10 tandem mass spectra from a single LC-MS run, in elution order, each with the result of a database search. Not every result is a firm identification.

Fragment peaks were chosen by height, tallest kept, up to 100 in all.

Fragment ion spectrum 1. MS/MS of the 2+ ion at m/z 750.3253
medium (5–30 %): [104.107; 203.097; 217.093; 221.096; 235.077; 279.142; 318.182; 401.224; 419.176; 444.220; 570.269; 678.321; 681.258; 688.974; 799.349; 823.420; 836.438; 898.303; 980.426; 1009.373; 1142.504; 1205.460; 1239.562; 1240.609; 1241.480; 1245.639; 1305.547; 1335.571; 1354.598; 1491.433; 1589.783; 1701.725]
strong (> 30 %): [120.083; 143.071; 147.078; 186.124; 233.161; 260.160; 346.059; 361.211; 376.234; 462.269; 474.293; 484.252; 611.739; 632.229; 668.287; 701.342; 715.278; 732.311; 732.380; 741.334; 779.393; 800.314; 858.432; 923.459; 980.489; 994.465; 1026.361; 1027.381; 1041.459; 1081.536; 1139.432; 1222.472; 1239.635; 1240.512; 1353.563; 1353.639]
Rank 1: NVSM[Oxidation]DS[Phospho]PAQITLQ 0.95; alternatively NVS[Phospho]M[Oxidation]DSPAQITLQ 0.05
These differ only in where the modification sits.
Error: -1.0 ppm | Peptide ends: one end was not made by the enzyme | Residues whose order the peaks leave open: N1-A8
Interpreted peaks for the first candidate: y1 147.078, b8-H3PO4 800.314, b11-H2O 1222.472, y4 474.293, b9 1026.361, y2 260.160, y3 361.211, b12 1353.563, b10-H3PO4 1041.459, precursor-H2O(2+) 741.334, b10 1139.432, b6-H3PO4 632.229, precursor-H3PO4(2+) 701.342, b11 1240.512, a2 186.124, b8 898.303, b11-H3PO4 1142.504, b12-H2O 1335.571

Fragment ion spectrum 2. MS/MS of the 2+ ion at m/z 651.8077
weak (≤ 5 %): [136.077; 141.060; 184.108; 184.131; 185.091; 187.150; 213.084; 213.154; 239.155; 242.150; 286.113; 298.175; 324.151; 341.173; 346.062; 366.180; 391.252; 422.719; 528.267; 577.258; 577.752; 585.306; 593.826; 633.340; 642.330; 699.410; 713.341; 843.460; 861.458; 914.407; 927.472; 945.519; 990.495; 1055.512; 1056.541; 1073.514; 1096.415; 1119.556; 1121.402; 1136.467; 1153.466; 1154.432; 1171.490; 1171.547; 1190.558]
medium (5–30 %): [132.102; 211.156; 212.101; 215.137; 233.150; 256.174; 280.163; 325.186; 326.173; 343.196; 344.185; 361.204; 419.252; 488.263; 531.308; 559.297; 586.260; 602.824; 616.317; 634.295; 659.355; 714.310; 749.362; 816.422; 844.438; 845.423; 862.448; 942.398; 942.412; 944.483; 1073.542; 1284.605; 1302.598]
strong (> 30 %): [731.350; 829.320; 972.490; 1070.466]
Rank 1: RVYS[Phospho]AGDIQTL 0.99
Error: -0.6 ppm | Peptide ends: one end was not made by the enzyme | Residues whose order the peaks leave open: R1-V2, Y3-G6
Interpreted peaks: b7-H3PO4 731.350, b7 829.320, b9 1070.466, b9-H3PO4 972.490, y2 233.150, b8-H3PO4 844.438, b10(2+) 586.260, b5-H3PO4 559.297, b6 714.310, b4-H3PO4 488.263, y3-H2O 343.196, b6-H3PO4 616.317, y3 361.204, b10-H3PO4 1073.542, y2-H2O 215.137, y1 132.102, b2 256.174, precursor-H3PO4(2+) 602.824, b8 942.412, y3-NH3 344.185, int(IQ) 242.150, b8-H3PO4(2+) 422.719, b10-H2O(2+) 577.258, b10-NH3(2+) 577.752, a8 914.407, a3 391.252, b7-H3PO4(2+) 366.180, Imm-Y 136.077

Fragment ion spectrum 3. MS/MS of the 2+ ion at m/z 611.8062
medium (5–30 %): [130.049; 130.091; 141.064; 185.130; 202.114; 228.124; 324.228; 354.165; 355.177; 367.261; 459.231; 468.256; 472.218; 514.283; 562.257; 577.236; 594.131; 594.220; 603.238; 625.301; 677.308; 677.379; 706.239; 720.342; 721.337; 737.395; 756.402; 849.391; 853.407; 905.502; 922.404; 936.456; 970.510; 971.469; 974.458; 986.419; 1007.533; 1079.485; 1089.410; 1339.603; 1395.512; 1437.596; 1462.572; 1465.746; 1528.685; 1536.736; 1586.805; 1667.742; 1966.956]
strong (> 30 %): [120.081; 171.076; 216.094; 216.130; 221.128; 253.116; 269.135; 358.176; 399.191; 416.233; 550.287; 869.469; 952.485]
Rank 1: NTAALNGNITFS 0.45; alternatively something unlisted 0.55
Interpreted peaks: Imm-F 120.081, b2 216.094, b4 358.176, b10-H2O 952.485, y2 253.116, y3 354.165, b7-NH3 625.301, b10 970.510, y10 1007.533

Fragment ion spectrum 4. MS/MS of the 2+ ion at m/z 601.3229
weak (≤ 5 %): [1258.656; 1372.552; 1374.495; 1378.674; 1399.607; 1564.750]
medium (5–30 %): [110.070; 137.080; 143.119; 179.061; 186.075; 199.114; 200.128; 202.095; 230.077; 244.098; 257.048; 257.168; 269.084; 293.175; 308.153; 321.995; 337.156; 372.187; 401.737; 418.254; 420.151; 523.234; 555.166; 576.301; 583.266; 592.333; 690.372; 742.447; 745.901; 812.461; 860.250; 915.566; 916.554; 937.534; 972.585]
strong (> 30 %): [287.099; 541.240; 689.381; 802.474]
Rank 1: unassigned

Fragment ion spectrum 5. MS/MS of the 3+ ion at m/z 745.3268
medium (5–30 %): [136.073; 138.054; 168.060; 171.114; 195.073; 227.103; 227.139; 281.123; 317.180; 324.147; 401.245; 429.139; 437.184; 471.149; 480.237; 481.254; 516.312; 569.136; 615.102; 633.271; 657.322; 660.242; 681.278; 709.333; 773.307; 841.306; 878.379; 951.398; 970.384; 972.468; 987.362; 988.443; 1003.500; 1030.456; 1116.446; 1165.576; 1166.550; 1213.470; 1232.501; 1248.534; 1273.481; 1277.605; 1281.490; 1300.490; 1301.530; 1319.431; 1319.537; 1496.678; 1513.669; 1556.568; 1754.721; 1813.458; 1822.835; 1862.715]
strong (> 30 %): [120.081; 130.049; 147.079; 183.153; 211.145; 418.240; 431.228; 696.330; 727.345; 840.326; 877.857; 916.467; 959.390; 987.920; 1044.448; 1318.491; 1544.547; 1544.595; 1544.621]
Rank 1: NDNSHGTNFEDSPEPIYGIQ 0.90
Error: +1.2 ppm | Peptide ends: one end was not made by the enzyme | Residues whose order the peaks leave open: N1-N8, F9-E10, P13-E14, P15-I16
Interpreted peaks: b19(2+) 1044.448, y1 147.079, y1-NH3 130.049, b12 1318.491, y8 916.467, b18(2+) 987.920, b16(2+) 877.857, Imm-F 120.081, b14 1544.595, b8 840.326, b17(2+) 959.390, int(PI) 211.145, int(PIYG) 431.228, int(PE) 227.103, y3 317.180, y4 480.237, Imm-Y 136.073, int(PEPIYG) 657.322, b12-H2O 1300.490, b9-NH3 970.384, y9 1003.500, int(GI) 171.114, b10 1116.446, b11-H2O 1213.470, b16 1754.721

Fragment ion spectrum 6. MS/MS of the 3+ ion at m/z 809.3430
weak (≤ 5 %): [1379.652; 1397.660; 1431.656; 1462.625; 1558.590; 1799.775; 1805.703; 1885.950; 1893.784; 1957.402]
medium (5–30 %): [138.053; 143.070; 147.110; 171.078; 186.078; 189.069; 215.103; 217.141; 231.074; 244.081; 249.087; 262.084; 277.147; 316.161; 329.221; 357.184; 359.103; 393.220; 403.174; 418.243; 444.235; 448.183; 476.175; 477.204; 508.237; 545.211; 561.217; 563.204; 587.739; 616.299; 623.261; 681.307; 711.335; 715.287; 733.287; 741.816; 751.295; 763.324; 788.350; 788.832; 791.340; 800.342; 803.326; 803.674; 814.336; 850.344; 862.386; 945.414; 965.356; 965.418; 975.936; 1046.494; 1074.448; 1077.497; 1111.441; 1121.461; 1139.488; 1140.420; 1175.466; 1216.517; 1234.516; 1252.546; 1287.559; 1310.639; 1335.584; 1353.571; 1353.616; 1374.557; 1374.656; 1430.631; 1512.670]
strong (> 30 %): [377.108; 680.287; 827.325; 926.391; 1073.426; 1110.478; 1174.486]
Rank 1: C[Carbamidomethyl]TDVSSTVDSSLTMVM[Dioxidation]GDDM[Oxidation]VK 0.50; alternatively C[Carbamidomethyl]TDVSSTVDSSLTM[Dioxidation]VMGDDM[Oxidation]VK 0.35
These differ only in where the modification sits.
Interpreted peaks for the first candidate: y10 1174.486, y6 680.287, y9 1073.426, b3 377.108, y10-CH4SO 1110.478, b4 476.175, b3-H2O 359.103, y4 508.237, y10(2+) 587.739, precursor-NH3(3+) 803.674, b11-H2O 1121.461, a4 448.183, b7-H2O 733.287, y20-NH3(2+) 1074.448, precursor-H2O(3+) 803.326, b7 751.295, b5 563.204, b13 1353.571, y5 623.261, y3 393.220, b8 850.344, b2 262.084, b5-H2O 545.211, y14(2+) 788.832, y18(2+) 975.936, y11 1287.559, int(DV) 215.103, b12-H2O 1234.516, y1 147.110, b12 1252.546, b13-H2O 1335.584

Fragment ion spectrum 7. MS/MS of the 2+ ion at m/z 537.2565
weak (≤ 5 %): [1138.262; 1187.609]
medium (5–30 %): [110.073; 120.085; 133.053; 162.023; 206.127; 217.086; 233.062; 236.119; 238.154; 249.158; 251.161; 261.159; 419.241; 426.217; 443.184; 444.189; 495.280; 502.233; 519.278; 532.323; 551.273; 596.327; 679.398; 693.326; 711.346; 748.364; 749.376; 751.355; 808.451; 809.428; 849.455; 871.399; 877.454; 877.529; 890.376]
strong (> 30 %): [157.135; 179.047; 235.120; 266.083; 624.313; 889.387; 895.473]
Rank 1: ALPHLFESC[Carbamidomethyl] 0.99
Error: -2.5 ppm | Peptide ends: one end was not made by the enzyme | Residues whose order the peaks leave open: A1-L2, P3-H4
Interpreted peaks: int(PH) 235.120, y1 179.047, y2 266.083, y7 889.387, a2 157.135, b8 895.473, int(PHLFE) 624.313, b7 808.451, b5 532.323, int(PHLFES) 711.346, b4 419.241, int(LF) 261.159, b6 679.398, Imm-H 110.073, b8-H2O 877.454

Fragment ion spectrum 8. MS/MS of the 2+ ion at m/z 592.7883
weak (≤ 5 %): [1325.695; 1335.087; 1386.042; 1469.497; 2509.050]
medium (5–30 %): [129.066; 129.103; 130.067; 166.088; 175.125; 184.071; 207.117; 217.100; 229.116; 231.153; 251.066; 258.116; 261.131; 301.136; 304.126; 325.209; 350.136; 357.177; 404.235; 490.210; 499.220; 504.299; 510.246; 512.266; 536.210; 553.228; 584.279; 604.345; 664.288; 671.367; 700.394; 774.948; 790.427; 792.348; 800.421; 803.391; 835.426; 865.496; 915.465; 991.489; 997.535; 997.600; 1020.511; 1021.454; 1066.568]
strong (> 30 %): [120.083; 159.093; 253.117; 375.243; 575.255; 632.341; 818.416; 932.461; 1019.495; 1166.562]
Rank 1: KFVEGAWNSF 0.98
Error: -3.5 ppm | Peptide ends: one end was not made by the enzyme | Residues whose order the peaks leave open: K1-V3, E4-A6
Interpreted peaks: b8 932.461, b6 632.341, b9 1019.495, y2 253.117, Imm-W 159.093, b7 818.416, b3 375.243, Imm-F 120.083, y1 166.088, y3-NH3 350.136, b7-H2O 800.421, y4-NH3 536.210, b9(2+) 510.246, a6 604.345, int(VE) 229.116, int(VEGA) 357.177, precursor-NH3(2+) 584.279, int(GA) 129.066, a7 790.427

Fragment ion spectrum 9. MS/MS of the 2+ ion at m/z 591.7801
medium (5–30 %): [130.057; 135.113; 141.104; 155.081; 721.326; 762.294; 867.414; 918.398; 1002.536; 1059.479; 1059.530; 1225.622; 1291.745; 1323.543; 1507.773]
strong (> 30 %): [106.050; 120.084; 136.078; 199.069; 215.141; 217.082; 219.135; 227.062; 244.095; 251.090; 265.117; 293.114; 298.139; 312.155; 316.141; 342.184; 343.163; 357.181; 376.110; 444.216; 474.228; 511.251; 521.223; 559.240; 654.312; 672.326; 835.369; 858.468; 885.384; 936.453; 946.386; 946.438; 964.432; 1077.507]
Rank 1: DTVQDLYELS 0.99
Error: +0.4 ppm | Peptide ends: one end was not made by the enzyme | Residues whose order the peaks leave open: D1-T2
Interpreted peaks: Imm-Y 136.078, int(VQD) 343.163, b8 964.432, y2 219.135, y4 511.251, b3-H2O 298.139, b6 672.326, b5 559.240, y1 106.050, b2 217.082, b4 444.216, b6-H2O 654.312, int(QDL) 357.181, b8-H2O 946.438, b7 835.369, b2-H2O 199.069, b9 1077.507, y7 867.414

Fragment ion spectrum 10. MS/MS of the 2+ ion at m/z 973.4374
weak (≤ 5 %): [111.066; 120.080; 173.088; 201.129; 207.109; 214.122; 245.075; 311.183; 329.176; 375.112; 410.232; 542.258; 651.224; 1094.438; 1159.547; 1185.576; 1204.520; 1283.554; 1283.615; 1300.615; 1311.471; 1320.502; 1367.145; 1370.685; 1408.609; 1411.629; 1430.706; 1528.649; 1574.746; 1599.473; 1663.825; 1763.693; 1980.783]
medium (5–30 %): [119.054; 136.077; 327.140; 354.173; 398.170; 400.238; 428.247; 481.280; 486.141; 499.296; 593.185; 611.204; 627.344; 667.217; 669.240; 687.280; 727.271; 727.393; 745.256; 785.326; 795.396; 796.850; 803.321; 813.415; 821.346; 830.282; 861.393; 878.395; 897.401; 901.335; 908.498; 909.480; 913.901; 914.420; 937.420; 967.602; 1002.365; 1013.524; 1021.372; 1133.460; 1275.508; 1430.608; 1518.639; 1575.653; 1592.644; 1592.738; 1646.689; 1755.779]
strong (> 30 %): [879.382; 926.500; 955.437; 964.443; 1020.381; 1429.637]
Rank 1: SIVGAAQDAISGDDEYYAT 0.99
Error: +0.7 ppm | Peptide ends: one end was not made by the enzyme | Residues whose order the peaks leave open: S1-V3, G4-A5, G12-D13, A18-T19
Interpreted peaks: y9 1020.381, precursor-H2O(2+) 964.443, b15 1429.637, b10 926.500, b16 1592.738, y3 354.173, y9-H2O 1002.365, b11 1013.524, b10-H2O 908.498, b5 428.247, Imm-Y 136.077, b10-NH3 909.480, b7 627.344, b6-H2O 481.280, b9-H2O 795.396, b9 813.415, y10 1133.460, int(YYA) 398.170, y14 1518.639, b16-NH3 1575.653, y16 1646.689, b6 499.296, b17 1755.779, b13 1185.576, y11 1204.520, b5-H2O 410.232, b14-NH3 1283.554, b14 1300.615, b15-H2O 1411.629

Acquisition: Sample details: organism: Physcomitrella patens. Digestion was done with trypsin. The mass spectrometer used for acquisition was TripleTOF 5600.